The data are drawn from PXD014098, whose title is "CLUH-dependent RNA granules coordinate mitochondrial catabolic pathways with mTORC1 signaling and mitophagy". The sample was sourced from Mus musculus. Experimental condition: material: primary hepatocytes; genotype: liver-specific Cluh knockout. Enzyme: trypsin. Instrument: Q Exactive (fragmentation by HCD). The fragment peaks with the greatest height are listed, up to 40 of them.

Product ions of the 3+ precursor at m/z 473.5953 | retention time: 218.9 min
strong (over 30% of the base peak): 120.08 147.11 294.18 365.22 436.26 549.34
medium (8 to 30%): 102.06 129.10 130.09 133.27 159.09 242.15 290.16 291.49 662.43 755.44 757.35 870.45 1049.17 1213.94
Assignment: IQWAEELIAAFK (prob. 0.99)
Molecular formula: C68H103N15O18 | Theoretical neutral mass: 1417.7606 Da | Intensity explained: 89% | Bonds covered: 7 of 11 | Measured neutral mass: 1417.764 Da
Ion assignments: 102.06 (E immonium); 120.08 (F immonium); 129.10 (y(1)-H2O+); 130.09 (y(1)-NH3+); 147.11 (y(1)+); 159.09 (W immonium); 242.15 (b(2)+); 294.18 (y(2)+); 365.22 (y(3)+); 436.26 (y(4)+); 549.34 (y(5)+); 662.43 (y(6)+); 757.35 (b(6)+); 870.45 (b(7)+)